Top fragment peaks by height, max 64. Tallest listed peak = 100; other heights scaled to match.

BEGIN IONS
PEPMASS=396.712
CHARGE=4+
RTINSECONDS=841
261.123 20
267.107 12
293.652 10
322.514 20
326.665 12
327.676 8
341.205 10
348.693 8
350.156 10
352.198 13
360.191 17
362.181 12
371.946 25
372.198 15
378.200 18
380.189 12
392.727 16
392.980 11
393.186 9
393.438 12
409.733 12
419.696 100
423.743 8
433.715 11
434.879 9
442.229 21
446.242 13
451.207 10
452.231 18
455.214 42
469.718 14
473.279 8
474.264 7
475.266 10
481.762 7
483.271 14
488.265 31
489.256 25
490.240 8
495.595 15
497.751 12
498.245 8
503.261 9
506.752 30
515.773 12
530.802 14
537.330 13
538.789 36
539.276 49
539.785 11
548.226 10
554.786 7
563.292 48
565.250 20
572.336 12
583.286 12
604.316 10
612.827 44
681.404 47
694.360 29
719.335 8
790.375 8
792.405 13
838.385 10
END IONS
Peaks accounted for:
y5^2+	327.676
y6^2+ +T	378.200
y7^2+ +Q	442.229
y8^2+ +E	506.752
y9^2+ +I	563.292
y10^2+ +V	612.827
y11^2+ +Y	694.360
y12^3+ +P	495.595
y12^4+	371.946
b3 +VPY	360.191
y7-17^2+	433.715
y10-17^2+	604.316
int PYVI	473.279
y12^4+ isotope	372.198
Call: VPYVIEQTHRGER, 0.99
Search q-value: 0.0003
Protein: ATP-dependent Clp protease proteolytic subunit 1 (clpP1, Q1DAT0)
Protein's organism: Myxococcus xanthus
Precursor neutral mass: 1582.819 Da
Order not shown by the fragments: H9-R13

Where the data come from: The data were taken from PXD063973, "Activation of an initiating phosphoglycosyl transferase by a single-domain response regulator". The biological source of the sample is Myxococcus xanthus DK 1622. Experimental condition: strain: DK1622 background; material: cells. Protease for the digest: trypsin. Note that the data were acquired on Orbitrap Exploris 480 with HCD fragmentation.